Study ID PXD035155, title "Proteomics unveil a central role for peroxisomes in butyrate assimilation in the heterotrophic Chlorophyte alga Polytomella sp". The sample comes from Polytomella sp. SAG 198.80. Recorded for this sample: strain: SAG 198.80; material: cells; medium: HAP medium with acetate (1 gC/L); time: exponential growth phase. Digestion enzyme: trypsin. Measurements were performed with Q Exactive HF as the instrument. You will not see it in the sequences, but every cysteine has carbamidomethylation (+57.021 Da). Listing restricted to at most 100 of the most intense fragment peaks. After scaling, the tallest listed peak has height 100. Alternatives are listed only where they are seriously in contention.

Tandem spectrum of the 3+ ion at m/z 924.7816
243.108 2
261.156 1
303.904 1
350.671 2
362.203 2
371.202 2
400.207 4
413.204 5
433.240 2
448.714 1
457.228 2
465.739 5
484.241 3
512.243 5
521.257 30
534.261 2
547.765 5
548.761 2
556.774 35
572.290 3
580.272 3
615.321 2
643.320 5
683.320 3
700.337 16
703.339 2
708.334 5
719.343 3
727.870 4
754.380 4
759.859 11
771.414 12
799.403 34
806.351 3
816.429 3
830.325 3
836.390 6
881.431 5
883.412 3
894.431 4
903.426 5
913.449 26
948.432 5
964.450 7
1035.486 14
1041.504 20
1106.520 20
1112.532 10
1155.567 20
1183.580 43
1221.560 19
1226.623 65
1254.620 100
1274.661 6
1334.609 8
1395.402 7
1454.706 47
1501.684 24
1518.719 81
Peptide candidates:
#1 RVDSNAGVNQAAAPSLDAAQQQM(+15.99)ATNK (firm)
Chemical formula: C111H186N38O43S | Calculated monoisotopic mass: 2771.3257 Da | Share of listed intensity explained: 81% | Bond coverage: 19 of 26 | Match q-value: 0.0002 | Protein: CBS domain-containing protein (PPAR00522_LOCUS7552, A0A7S0YE05) | Precursor neutral mass: 2771.323 Da | Order taken from the database: R1-D3, S4-A6, P14-L16, N26-K27
Fragment assignments: [(243.108, "internal NQ"), (261.156, "y2"), (350.671, "b7^2"), (362.203, "y3"), (371.202, "b3"), (400.207, "b8^2"), (413.204, "internal PSLD"), (433.240, "y4"), (448.714, "b9-NH3^2"), (457.228, "b9^2"), (484.241, "internal PSLDA"), (512.243, "b10-H2O^2"), (521.257, "b10^2"), (547.765, "b11-H2O^2"), (556.774, "b11^2"), (580.272, "y5"), (615.321, "a6"), (643.320, "b6"), (683.320, "b7-NH3"), (700.337, "b7"), (708.334, "y6"), (759.859, "y14^2"), (771.414, "a8"), (799.403, "b8"), (836.390, "y7"), (913.449, "b9"), (964.450, "y8"), (1035.486, "y9"), (1041.504, "b10"), (1106.520, "y10"), (1112.532, "b11"), (1183.580, "b12"), (1221.560, "y11"), (1226.623, "a13"), (1254.620, "b13"), (1501.684, "y14-NH3"), (1518.719, "y14")]